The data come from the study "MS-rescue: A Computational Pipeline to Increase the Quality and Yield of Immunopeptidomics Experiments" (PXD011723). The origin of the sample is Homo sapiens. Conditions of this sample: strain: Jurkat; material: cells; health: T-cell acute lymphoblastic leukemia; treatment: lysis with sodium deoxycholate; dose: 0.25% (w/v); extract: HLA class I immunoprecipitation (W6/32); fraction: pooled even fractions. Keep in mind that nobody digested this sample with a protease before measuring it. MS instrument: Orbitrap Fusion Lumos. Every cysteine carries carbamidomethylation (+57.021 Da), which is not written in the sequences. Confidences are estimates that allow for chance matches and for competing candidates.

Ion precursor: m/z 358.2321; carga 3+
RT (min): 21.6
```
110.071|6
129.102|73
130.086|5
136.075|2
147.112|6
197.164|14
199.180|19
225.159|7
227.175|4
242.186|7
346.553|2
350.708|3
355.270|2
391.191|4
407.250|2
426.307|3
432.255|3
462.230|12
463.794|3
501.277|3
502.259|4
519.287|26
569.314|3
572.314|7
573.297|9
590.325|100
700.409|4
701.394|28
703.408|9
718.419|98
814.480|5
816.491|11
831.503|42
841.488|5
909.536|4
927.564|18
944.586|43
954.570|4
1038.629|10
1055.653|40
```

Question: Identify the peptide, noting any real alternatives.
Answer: KLLKASREK
Confidence: 0.99

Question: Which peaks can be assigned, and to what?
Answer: 129.102 y1-H2O | 130.086 y1-NH3 | 147.112 y1 | 199.180 LL-CO internal | 225.159 b2-NH3 | 227.175 LL internal | 242.186 b2 | 350.708 y6-H2O(2+) | 355.270 b3 | 407.250 y7-H2O(2+) | 426.307 LLKA internal | 432.255 y3 | 463.794 b8(2+) | 501.277 y4-H2O | 502.259 y4-NH3 | 519.287 y4 | 572.314 y5-H2O | 573.297 y5-NH3 | 590.325 y5 | 700.409 y6-H2O | 701.394 y6-NH3 | 718.419 y6 | 814.480 y7-NH3 | 831.503 y7 | 927.564 y8-NH3 | 944.586 y8

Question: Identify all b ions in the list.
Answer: b2, b3 and b8.